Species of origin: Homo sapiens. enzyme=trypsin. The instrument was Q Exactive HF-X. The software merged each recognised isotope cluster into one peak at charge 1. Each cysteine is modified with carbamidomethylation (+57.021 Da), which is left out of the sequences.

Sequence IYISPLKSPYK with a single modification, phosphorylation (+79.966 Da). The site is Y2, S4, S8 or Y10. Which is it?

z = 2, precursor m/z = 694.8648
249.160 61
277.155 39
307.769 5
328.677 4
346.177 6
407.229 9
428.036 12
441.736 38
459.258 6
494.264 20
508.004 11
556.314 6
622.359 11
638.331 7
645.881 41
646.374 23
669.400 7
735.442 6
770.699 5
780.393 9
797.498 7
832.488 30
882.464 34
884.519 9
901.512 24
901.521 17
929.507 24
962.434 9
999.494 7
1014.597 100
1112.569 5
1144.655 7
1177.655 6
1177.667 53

The site of modification is S4; the peptide is IYIS(ph)PLKSPYK. S4 accounts for b2 at 277.155, y8 at 999.494 and y9 at 1112.569, which Y2 cannot do. There is a fit between y4 at 494.264, y5 at 622.359 and y7 at 832.488 and S4, and none between y4 at 494.264, y5 at 622.359 and y7 at 832.488 and S8. The ion evidence from y4 at 494.264, y5 at 622.359 and y7 at 832.488 matches a modified S4 and not a modification on Y10.

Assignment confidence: very strong
Explained peaks: 407.229 y3 +PYK; 494.264 y4 +S; 622.359 y5 +K; 735.442 y6 +L; 832.488 y7 +P; 999.494 y8 +S(ph); 1112.569 y9 +I; 638.331 y10^2+ +Y; 277.155 b2 +IY; 901.512 y8-98; 1014.597 y9-98; 1177.667 y10-98; 459.258 b4-98; 556.314 b5-98; 669.400 b6-98; 797.498 b7-98; 884.519 b8-98; 1144.655 b10-98; 249.160 a2; 645.881 p-98^2+